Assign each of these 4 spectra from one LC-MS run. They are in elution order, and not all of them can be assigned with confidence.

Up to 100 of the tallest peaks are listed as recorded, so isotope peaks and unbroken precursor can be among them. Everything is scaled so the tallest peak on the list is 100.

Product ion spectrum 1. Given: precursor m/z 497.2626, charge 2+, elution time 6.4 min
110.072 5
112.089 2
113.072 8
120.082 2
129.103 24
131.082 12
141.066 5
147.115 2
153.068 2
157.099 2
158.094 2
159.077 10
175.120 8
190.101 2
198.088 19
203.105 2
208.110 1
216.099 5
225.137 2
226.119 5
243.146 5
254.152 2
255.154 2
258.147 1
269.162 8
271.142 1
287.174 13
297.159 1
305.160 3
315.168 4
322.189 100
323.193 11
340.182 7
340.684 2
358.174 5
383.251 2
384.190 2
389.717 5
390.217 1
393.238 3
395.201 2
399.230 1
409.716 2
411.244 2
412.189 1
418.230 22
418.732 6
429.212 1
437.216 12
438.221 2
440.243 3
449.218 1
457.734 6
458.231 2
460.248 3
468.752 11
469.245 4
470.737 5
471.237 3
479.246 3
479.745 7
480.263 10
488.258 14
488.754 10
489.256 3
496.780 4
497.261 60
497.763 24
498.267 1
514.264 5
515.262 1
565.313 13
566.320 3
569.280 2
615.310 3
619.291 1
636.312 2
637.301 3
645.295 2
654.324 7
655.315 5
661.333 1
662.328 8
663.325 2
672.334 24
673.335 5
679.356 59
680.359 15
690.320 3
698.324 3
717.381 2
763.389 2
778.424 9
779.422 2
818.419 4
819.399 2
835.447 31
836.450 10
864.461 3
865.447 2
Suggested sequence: GTGVNKDFR, 0.99
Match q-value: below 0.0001
From protein: Catalase (DEACI_1296, A0A8S0VWA6)
Interpreted peaks: 322.189 y2; 497.261 precursor^2; 679.356 y5; 835.447 y7; 129.103 int GV-CO; 672.334 b7; 497.763 precursor^2 13C; 418.230 y7^2; 198.088 b3-H2O; 680.359 y5 13C; 488.258 precursor-H2O^2; 565.313 y4; 287.174 a4; 437.216 y3; 131.082 a2; 323.193 y2 13C; 468.752 y8^2; 836.450 y7 13C; 159.077 b2; 778.424 y6; 662.328 y5-NH3; 175.120 y1; 654.324 b7-H2O; 340.182 y5^2; 418.732 y7^2 13C; 389.717 y6^2; 141.066 b2-H2O; 673.335 b7 13C; 243.146 int NK; 358.174 int NKD; 216.099 b3; 818.419 y7-NH3; 315.168 b4; 566.320 y4 13C; 305.160 y2-NH3; 409.716 y7-NH3^2; 438.221 y3 13C; 340.684 y5^2 13C; 779.422 y6 13C; 157.099 int GV; 120.082 imm F; 819.399 b8; 158.094 y1-NH3; 112.089 imm R-NH3; 258.147 int TGV; 271.142 int GVN; 412.189 b5-NH3; 429.212 b5; 297.159 b4-H2O; 498.267 precursor^2 13C2; 390.217 y6^2 13C

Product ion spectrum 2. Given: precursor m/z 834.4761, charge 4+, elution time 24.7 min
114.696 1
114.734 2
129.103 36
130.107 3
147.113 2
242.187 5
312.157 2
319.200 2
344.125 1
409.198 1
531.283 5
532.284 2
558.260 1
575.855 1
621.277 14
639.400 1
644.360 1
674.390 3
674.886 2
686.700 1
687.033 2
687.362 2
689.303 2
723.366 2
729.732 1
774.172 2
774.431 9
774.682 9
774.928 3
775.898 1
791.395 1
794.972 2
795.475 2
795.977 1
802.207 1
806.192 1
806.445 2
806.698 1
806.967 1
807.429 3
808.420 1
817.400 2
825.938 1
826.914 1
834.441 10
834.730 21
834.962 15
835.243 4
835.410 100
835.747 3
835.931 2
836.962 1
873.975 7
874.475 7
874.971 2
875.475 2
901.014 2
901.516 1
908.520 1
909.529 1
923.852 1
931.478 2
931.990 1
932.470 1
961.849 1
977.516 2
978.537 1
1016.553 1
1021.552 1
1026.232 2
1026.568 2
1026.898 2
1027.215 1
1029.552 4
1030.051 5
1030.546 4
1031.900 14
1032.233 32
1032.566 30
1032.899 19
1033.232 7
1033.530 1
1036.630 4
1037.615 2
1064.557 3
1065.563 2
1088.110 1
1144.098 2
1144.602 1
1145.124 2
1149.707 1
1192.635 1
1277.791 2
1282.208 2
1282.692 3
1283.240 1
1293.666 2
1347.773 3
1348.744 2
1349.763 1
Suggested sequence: IKPLDDRVLVKPVDPVEKTQSGIYLPDTAK, 0.99
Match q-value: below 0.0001
From protein: Co-chaperonin GroES (groES, A0A8S0X5N0)
Interpreted peaks: 129.103 y1-H2O; 1032.233 y28^3 13C; 1032.566 y28^3 13C2; 1032.899 y28^3 13C3; 1031.900 y28^3; 874.475 y16^2 13C; 873.975 y16^2; 242.187 b2; 531.283 y5; 1030.051 y19^2 13C; 1029.552 y19^2; 1030.546 y19^2 13C2; 1064.557 y10; 130.107 y1-H2O 13C; 807.429 y7; 874.971 y16^2 13C2; 794.972 b14^2; 795.475 b14^2 13C; 977.516 y9; 774.172 y28^4; 931.478 y17^2; 1277.791 b11; 687.033 y19^3 13C; 319.200 y3; 1065.563 y10 13C; 532.284 y5 13C; 1293.666 y12; 875.475 y16^2 13C3; 687.362 y19^3 13C2; 312.157 int PVD; 147.113 y1; 961.849 y26^3; 644.360 y6; 1149.707 b10; 686.700 y19^3; 795.977 b14^2 13C2; 775.898 y14^2; 1192.635 y11; 639.400 b11^2

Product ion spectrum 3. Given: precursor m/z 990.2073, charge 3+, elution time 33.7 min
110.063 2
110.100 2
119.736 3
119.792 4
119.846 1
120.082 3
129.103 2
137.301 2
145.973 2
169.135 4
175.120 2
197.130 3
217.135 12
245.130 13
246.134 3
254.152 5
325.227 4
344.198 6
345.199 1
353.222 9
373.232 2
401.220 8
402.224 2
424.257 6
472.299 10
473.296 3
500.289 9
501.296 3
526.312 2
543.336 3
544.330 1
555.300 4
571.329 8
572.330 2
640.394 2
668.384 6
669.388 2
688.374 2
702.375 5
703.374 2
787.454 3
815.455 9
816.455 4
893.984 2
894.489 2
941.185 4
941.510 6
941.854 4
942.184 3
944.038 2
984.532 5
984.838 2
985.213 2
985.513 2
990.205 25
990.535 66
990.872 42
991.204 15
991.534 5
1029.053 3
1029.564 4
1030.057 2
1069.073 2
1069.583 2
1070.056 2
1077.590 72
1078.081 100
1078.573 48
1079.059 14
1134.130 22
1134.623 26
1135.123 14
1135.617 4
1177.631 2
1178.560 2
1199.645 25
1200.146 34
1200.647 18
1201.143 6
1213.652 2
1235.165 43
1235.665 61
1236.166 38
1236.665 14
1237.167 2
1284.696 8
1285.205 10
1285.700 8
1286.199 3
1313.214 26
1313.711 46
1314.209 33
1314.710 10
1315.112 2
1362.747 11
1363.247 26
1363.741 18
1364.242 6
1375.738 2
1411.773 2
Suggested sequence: FPVGVAMLPGNVRPGTPTGGGNLYIINTR, 0.90
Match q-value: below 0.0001
From protein: Bacterial extracellular solute-binding protein (DEACI_0178, A0A8S0WDU3)
Interpreted peaks: 1077.590 y21^2; 990.535 precursor^3 13C; 1235.665 y24^2 13C; 1313.711 y26^2 13C; 1235.165 y24^2; 990.872 precursor^3 13C2; 1236.166 y24^2 13C2; 1200.146 y23^2 13C; 1314.209 y26^2 13C2; 1313.214 y26^2; 1363.247 y27^2 13C; 1134.623 y22^2 13C; 990.205 precursor^3; 1199.645 y23^2; 1134.130 y22^2; 1200.647 y23^2 13C2; 1363.741 y27^2 13C2; 991.204 precursor^3 13C3; 1135.123 y22^2 13C2; 1236.665 y24^2 13C3; 245.130 b2; 217.135 a2; 1362.747 y27^2; 1314.710 y26^2 13C3; 472.299 a5; 1285.205 y25^2 13C; 815.455 b8; 500.289 b5; 353.222 int PVGV; 571.329 b6; 401.220 b4; 1285.700 y25^2 13C2; 1284.696 y25^2; 1364.242 y27^2 13C3; 424.257 int PVGVA; 1201.143 y23^2 13C3; 344.198 b3; 702.375 b7; 254.152 int PVG; 984.532 precursor-NH3^3; 1135.617 y22^2 13C3; 555.300 int PVGVAM; 1029.564 y20^2 13C; 169.135 int PV-CO; 941.185 y28^3; 816.455 b8 13C; 787.454 a8; 543.336 a6; 1286.199 y25^2 13C3; 120.082 imm F; 501.296 b5 13C; 246.134 b2 13C; 1029.053 y20^2; 197.130 int PV; 1069.073 y21-NH3^2; 572.330 b6 13C; 893.984 y17^2; 402.224 b4 13C; 1069.583 y21-NH3^2 13C; 1030.057 y20^2 13C2; 688.374 y13^2; 703.374 b7 13C; 1375.738 y13; 175.120 y1; 894.489 y17^2 13C; 1177.631 y11; 345.199 b3 13C

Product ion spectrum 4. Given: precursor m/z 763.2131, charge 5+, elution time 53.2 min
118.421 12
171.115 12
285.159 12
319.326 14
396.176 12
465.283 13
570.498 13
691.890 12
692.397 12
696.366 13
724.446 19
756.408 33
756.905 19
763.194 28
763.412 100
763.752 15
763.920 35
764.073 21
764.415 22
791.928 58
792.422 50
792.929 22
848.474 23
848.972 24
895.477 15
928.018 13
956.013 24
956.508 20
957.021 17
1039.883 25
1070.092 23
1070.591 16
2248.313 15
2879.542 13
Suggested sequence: VAQGVGAIVSAEEHNVIGGLGSAIAEALAEHHPLPLER, 0.60
Interpreted peaks: 791.928 y14^2; 756.408 y13^2; 956.013 y18^2; 848.972 y15^2 13C; 848.474 y15^2; 956.508 y18^2 13C; 756.905 y13^2 13C; 724.446 y6; 285.159 int QGV; 692.397 y12^2 13C; 171.115 b2; 691.890 y12^2

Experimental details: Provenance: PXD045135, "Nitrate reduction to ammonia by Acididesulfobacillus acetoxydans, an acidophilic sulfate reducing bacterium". This one is from Acididesulfobacillus acetoxydans. The proteins were cleaved with trypsin. Which instrument and fragmentation? Orbitrap Exploris 480 and HCD.